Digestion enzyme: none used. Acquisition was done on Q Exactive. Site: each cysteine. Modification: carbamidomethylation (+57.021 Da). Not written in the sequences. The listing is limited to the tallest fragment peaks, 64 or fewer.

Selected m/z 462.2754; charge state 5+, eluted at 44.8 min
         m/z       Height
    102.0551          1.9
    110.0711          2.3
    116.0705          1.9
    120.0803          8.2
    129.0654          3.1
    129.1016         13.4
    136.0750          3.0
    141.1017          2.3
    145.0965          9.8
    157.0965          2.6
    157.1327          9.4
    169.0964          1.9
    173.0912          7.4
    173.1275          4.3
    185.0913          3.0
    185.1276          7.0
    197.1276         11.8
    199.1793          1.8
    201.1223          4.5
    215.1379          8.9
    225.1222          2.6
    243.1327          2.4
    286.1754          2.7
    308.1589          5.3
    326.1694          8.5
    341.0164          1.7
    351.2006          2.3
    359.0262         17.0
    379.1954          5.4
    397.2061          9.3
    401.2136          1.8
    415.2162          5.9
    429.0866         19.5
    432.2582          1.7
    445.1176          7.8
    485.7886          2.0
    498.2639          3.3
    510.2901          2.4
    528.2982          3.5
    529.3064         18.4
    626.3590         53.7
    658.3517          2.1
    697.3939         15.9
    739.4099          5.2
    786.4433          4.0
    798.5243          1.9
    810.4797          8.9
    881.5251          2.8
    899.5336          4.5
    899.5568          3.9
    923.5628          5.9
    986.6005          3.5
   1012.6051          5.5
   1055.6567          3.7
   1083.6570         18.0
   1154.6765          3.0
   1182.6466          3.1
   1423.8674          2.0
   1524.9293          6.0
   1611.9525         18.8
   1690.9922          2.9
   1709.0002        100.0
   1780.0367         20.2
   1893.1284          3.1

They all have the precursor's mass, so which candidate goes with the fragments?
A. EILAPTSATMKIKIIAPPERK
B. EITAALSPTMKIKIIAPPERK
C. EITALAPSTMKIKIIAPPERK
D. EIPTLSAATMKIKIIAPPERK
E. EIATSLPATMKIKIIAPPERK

Choice C (EITALAPSTMKIKIIAPPERK). The counts of b and y ions that match are 9 for A, 12 for B, 15 for C, 9 for D and 11 for E.

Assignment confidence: 99%
Explained peaks: 102.06 a1, 129.10 y1-H2O, 141.10 int. AP-CO, 145.10 int. TA-CO, 157.10 int. PS-CO, 157.13 int. AL-CO, 169.10 int. AP, 173.09 int. TA, 185.09 int. PS, 185.13 int. AL, 215.14 a2, 225.12 b2-H2O, 243.13 b2, 286.18 int. ITA, 326.17 b3-H2O, 397.21 b4-H2O, 415.22 b4, 432.26 y3, 510.29 b5-H2O, 528.30 b5, 529.31 y4, 626.36 y5, 658.35 int. PSTMKI, 697.39 y6, 810.48 y7, 923.56 y8, 1423.87 y12, 1524.93 y13, 1611.95 y14, 1690.99 y15-H2O, 1709.00 y15, 1780.04 y16, 1893.13 y17